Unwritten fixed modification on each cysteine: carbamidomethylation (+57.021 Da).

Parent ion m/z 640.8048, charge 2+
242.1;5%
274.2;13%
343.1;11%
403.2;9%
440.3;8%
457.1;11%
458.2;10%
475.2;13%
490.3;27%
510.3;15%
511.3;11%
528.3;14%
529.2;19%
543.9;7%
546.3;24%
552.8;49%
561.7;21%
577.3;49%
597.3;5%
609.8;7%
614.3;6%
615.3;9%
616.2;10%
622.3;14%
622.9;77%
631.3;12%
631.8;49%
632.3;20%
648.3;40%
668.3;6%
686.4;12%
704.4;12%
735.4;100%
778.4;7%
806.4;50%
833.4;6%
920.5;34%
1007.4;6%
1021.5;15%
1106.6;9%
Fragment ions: 274.2 [y2], 403.2 [y3], 490.3 [y4], 577.3 [y5], 648.3 [y6], 735.4 [y7], 806.4 [y8], 920.5 [y9], 1021.5 [y10], 561.7 [y11(2+)], 475.2 [b5], 546.3 [b6], 704.4 [b8], 1007.4 [b11], 1106.6 [b12], 631.3 [y6-17], 552.8 [y11-18(2+)], 242.1 [b3-18], 343.1 [b4-18], 457.1 [b5-18], 528.3 [b6-18], 529.2 [b6-17], 615.3 [b7-18], 616.2 [b7-17], 686.4 [b8-18], 631.8 [p-18(2+)]
Sequences that fit: {"ASTTNASASSEVR": "very high, 99%"}
Monoisotopic mass: 1279.6004 Da
Error: -4.2 ppm
Share of listed intensity explained: 76%
Cleavages seen: 11 of 12
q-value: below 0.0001
From protein: Eukaryotic translation initiation factor 3 subunit A (AB1Y20_015703, A0AB34JZA6)
Location: 496-508
Order not fixed by the main ion series: A1-S2

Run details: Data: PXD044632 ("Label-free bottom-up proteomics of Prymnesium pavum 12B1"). This one is from Prymnesium parvum. Conditions of this sample: strain: 12B1; material: lyophilized cell pellet; extract: tryptic peptides (urea/SDS lysate). Proteins were digested with trypsin. Mass spectrometer Orbitrap Fusion, fragmentation CID. Fragment masses are of low resolution, good to about 0.5 m/z.